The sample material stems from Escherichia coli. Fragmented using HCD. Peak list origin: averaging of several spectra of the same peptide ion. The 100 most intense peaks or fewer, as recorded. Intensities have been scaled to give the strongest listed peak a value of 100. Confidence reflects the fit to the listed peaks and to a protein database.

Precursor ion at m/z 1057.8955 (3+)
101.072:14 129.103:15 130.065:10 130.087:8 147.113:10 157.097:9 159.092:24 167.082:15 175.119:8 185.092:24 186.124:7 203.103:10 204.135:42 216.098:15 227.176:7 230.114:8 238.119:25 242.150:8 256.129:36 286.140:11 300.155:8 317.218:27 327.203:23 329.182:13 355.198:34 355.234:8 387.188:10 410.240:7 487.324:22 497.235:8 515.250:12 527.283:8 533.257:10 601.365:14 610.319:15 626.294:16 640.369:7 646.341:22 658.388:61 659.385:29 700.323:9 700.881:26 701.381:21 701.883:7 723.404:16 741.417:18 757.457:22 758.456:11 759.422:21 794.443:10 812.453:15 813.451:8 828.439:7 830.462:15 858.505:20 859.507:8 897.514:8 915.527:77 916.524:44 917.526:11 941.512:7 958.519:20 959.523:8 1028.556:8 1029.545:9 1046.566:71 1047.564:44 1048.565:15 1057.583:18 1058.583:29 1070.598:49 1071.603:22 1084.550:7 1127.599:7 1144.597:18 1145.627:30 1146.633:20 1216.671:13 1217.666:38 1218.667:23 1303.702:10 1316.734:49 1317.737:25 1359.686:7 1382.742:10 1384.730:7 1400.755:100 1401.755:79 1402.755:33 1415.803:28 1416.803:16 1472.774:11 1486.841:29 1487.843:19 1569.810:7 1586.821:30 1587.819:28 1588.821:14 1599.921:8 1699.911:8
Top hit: TTTTQLLAQWSQLLGEPSAVMGTVGNGLLGK (99%)
PTMs: none
Share of listed intensity explained: 73%
Cleavages seen: 24 of 30
Matched peaks: 101.072 [Q immonium]; 129.103 [y1-H2O+]; 130.087 [y1-NH3+]; 147.113 [y1+]; 157.097 [internal-VG]; 159.092 [W immonium]; 185.092 [b2-H2O+]; 186.124 [y2-H2O+]; 203.103 [b2+]; 204.135 [y2+]; 216.098 [internal-SQ]; 227.176 [internal-LL]; 230.114 [internal-TQ]; 238.119 [internal-PSA-H2O]; 242.150 [internal-QL]; 256.129 [internal-PSA]; 286.140 [b3-H2O+]; 300.155 [internal-LGE]; 317.218 [y3+]; 329.182 [internal-SQL]; 355.198 [internal-PSAV]; 355.234 [internal-QLL]; 387.188 [b4-H2O+]; 487.324 [y5+]; 515.250 [b5-H2O+]; 533.257 [b5+]; 601.365 [y6+]; 646.341 [b6+]; 658.388 [y7+]; 659.385 [y7+ M+1]; 700.881 [y15++]; 701.381 [y15++ M+1]; 701.883 [y15++ M+2]; 741.417 [b7-H2O+]; 757.457 [y8+]; 758.456 [y8+ M+1]; 759.422 [b7+]; 812.453 [b8-H2O+]; 813.451 [b8-H2O+ M+1]; 830.462 [b8+]; 858.505 [y9+]; 859.507 [y9+ M+1]; 897.514 [y10-H2O+]; 915.527 [y10+]; 916.524 [y10+ M+1]; 917.526 [y10+ M+2]; 958.519 [b9+]; 959.523 [b9+ M+1]; 1028.556 [y11-H2O+]; 1029.545 [y11-NH3+]; 1046.566 [y11+]; 1047.564 [y11+ M+1]; 1048.565 [y11+ M+2]; 1144.597 [b10+]; 1145.627 [y12+]; 1146.633 [y12+ M+1]; 1216.671 [y13+]; 1303.702 [y14+]; 1359.686 [b12+]; 1382.742 [y15-H2O+]; 1400.755 [y15+]; 1401.755 [y15+ M+1]; 1402.755 [y15+ M+2]; 1472.774 [b13+]; 1586.821 [y17+]; 1587.819 [y17+ M+1]; 1588.821 [y17+ M+2]; 1699.911 [y18+]